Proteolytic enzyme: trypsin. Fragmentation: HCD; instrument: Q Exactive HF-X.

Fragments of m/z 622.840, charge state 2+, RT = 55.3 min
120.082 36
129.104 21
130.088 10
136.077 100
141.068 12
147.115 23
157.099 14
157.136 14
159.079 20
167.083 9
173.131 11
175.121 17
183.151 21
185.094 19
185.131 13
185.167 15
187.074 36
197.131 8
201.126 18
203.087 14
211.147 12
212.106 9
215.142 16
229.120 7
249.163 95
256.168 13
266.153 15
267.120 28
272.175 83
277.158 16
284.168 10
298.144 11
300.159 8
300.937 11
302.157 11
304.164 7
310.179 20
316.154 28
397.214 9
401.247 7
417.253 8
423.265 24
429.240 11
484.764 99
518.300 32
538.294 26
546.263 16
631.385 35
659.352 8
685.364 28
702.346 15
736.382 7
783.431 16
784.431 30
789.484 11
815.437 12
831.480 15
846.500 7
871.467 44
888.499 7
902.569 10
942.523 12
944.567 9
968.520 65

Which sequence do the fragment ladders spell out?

In neutral form, the 2+ precursor at m/z 622.840 has a mass of 1243.665 Da.

y ladder as read from the C-terminus, with water plus a proton (19.018) as the base:
y1 147.115: +128.097 = K
y2 310.179: +163.064 = Y
y3 423.265: +113.086 = L/I
y4 538.294: +115.029 = a gap consistent with D
y5 685.364: +147.070 = F
y6 784.431: +99.067 = V
y7 871.467: +87.036 = S
y8 968.520: +97.053 = P
The whole peptide (MH+) lies 276.15 above the last y ion, matching a gap that may be L/I + Y (this step gives no order)

These steps get as far as <276.15>PSVF<115.029>LYK, leaving the gaps open. L stands for leucine or isoleucine, which have the same mass.

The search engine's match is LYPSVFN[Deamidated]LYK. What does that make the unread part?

276.15 Da is LY, whose residues add up to 276.147.
115.029 Da is N[Deamidated], whose residues add up to 115.027.
Calculated mass 1243.649 Da; observed 1243.665 Da.

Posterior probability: 0.99
Annotated peaks: 120.082 (F immonium), 129.104 (y1-H2O), 130.088 (y1-NH3), 136.077 (Y immonium), 147.115 (y1), 157.099 (internal PS-CO), 167.083 (internal PS-H2O), 185.094 (internal PS), 201.126 (internal N[Deamidated]L-CO), 229.120 (internal N[Deamidated]L), 249.163 (a2), 277.158 (b2), 310.179 (y2), 423.265 (y3), 484.764 (y8 2+), 538.294 (y4), 546.263 (internal PSVFN[Deamidated]), 659.352 (internal PSVFN[Deamidated]L), 685.364 (y5), 784.431 (y6), 871.467 (y7), 968.520 (y8)